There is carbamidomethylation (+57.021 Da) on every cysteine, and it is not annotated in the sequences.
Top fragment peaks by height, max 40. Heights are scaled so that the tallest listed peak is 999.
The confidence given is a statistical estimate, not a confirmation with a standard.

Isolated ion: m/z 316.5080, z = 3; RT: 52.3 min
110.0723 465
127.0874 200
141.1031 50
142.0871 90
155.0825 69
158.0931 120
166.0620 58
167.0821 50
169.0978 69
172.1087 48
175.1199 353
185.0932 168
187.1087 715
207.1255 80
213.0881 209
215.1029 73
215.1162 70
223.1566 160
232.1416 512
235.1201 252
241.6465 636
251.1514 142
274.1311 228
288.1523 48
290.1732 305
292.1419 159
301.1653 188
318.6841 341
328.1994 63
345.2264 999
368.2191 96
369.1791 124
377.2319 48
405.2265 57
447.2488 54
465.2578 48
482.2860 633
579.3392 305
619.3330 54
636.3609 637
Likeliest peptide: PDVGPHIGR, confident, 99%
PTMs: none | Error: +3.9 ppm | Intensity explained: 90% | Protein: Neuropilin-1 (NRP1, O14786) | Precursor neutral mass: 946.502 Da | Residues whose order the peaks leave open: P1-D2
Fragment annotation:
m/z 175.1199: y1+ +R
m/z 232.1416: y2+ +G
m/z 345.2264: y3+ +I
m/z 482.2860: y4+ +H
m/z 241.6465: y4++
m/z 579.3392: y5+ +P
m/z 290.1732: y5++
m/z 636.3609: y6+ +G
m/z 318.6841: y6++
m/z 368.2191: y7++ +V
m/z 213.0881: b2+ +PD
m/z 369.1791: b4+ +VG
m/z 158.0931: y1-NH3+
m/z 215.1162: y2-NH3+
m/z 328.1994: y3-NH3+
m/z 465.2578: y4-NH3+
m/z 619.3330: y6-NH3+
m/z 185.0932: a2+
m/z 127.0874: internal GP-CO
m/z 155.0825: internal GP
m/z 187.1087: internal DV-CO
m/z 207.1255: internal PH-CO
m/z 215.1029: internal DV
m/z 223.1566: internal HI-CO
m/z 235.1201: internal PH
m/z 251.1514: internal HI
m/z 292.1419: internal GPH
m/z 405.2265: internal GPHI
m/z 110.0723: immonium H

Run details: Derived from Homo sapiens. MS/MS fragmentation: HCD.